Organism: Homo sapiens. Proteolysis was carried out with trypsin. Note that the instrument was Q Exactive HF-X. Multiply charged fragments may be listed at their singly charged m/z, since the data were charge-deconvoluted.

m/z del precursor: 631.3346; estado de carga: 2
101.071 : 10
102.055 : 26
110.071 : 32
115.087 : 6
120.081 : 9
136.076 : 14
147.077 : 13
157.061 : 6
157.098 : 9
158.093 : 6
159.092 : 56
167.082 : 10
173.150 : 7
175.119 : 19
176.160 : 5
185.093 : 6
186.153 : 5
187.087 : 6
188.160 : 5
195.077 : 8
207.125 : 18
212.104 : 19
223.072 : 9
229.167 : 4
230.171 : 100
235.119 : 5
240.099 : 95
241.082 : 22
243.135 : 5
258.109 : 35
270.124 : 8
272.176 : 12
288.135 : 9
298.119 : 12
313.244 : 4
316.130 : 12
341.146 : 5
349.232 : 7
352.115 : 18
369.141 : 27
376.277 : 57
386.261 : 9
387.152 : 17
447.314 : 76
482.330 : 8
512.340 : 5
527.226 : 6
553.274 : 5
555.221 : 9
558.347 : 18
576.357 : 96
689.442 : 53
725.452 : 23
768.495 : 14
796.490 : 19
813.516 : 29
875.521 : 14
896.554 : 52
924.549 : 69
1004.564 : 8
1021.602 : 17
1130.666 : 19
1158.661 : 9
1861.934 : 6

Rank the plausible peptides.
EQEWIEAK(tmt)
P(correct): 0.99

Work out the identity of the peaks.
immonium Q 101.071; a1 102.055; immonium W 159.092; intact tag 230.171; b2-H2O 240.099; b2-NH3 241.082; int. IE 243.135; b2 258.109; int. EW-CO 288.135; int. EW-H2O 298.119; int. EW 316.130; b3-H2O 369.141; y1 376.277; b3 387.152; y2 447.314; b4-H2O 555.221; y3-H2O 558.347; y3 576.357; y4 689.442; y5 875.521; y6 1004.564

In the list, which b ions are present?
b2 and b3.

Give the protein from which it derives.
Prolyl 3-hydroxylase 3 (P3H3, Q8IVL6), residues 681 to 688.